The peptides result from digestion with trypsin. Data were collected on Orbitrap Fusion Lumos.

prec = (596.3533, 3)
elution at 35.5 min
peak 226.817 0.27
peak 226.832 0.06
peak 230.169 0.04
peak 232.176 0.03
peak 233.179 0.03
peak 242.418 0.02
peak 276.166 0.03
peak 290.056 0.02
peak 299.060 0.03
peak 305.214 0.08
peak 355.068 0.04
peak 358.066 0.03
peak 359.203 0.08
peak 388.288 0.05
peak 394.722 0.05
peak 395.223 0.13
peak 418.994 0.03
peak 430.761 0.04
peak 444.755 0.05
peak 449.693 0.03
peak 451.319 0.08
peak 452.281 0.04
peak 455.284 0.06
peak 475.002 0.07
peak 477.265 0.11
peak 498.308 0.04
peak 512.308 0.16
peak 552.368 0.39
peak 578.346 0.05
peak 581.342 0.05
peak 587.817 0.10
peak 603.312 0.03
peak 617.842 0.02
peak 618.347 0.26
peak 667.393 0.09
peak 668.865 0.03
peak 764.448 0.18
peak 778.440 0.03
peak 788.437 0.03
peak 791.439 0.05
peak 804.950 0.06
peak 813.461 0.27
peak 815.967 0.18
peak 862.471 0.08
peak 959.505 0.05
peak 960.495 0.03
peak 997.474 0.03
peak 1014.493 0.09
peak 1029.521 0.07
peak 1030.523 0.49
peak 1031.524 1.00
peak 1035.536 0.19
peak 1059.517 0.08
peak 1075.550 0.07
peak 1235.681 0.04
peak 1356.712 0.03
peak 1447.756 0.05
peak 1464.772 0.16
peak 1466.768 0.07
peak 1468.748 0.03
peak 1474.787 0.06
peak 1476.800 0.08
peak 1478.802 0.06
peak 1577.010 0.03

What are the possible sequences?
[TMTpro]-GDK[TMTpro]NPN[Deamidated]TK[TMTpro] (confident, 99%)

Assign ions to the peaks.
m/z 305.214: whole tag
m/z 451.319: y1
m/z 455.284: b3++
m/z 477.265: b2
m/z 512.308: b4++
m/z 552.368: y2
m/z 618.347: b6++
m/z 667.393: y3
m/z 668.865: b7++
m/z 764.448: y4
m/z 1235.681: b6

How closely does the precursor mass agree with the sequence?
Compared with the calculated m/z (596.3542), the error amounts to -1.4 ppm.

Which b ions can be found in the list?
b2, b3, b4, b6 and b7.

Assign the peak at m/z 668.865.
m/z 668.865 is labelled b7++, which refers to the first 7 residues (GDKNPNT), charge 2+.

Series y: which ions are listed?
y1, y2, y3 and y4.